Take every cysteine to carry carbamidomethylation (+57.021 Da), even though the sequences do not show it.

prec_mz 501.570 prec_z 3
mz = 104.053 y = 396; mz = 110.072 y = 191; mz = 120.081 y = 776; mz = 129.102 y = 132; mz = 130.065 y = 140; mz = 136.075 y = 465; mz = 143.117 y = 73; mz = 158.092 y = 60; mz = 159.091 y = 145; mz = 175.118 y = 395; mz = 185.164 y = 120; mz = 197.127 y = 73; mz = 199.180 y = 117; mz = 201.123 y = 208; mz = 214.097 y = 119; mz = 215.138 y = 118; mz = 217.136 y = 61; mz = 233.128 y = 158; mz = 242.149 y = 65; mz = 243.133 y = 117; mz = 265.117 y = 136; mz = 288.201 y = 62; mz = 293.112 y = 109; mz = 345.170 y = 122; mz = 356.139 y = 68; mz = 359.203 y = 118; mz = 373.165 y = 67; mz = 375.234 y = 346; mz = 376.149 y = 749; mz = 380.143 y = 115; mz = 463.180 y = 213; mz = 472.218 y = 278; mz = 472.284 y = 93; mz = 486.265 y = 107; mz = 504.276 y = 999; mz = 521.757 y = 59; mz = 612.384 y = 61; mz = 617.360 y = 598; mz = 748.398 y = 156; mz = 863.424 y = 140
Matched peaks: 104.053 is immonium M | 136.075 is immonium Y | 158.092 is y1-NH3 | 175.118 is y1 | 201.123 is internal SI | 215.138 is internal LE-CO | 243.133 is internal LE | 265.117 is a2 | 288.201 is y2 | 293.112 is b2 | 375.234 is y3 | 376.149 is internal PYD | 380.143 is b3 | 463.180 is internal SPYD | 486.265 is y4-H2O | 504.276 is y4 | 617.360 is y5 | 748.398 is y6 | 863.424 is y7
Candidates, best first:
- [Acetyl]-SYSPYDMLESIR (confidence 0.90)
Chemical formula: C66H99N15O23S | Theoretical neutral mass: 1501.6759 Da | Share of listed intensity explained: 64% | Observed mass: 1501.688 Da

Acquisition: The analysed material came from Homo sapiens. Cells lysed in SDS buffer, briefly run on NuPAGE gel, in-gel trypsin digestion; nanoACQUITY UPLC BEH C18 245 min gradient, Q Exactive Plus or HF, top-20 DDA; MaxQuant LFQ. The sample: material: cultured cells; medium: RPMI 1640 with 10% fetal calf serum. Digested with trypsin. Fragmentation mode: HCD.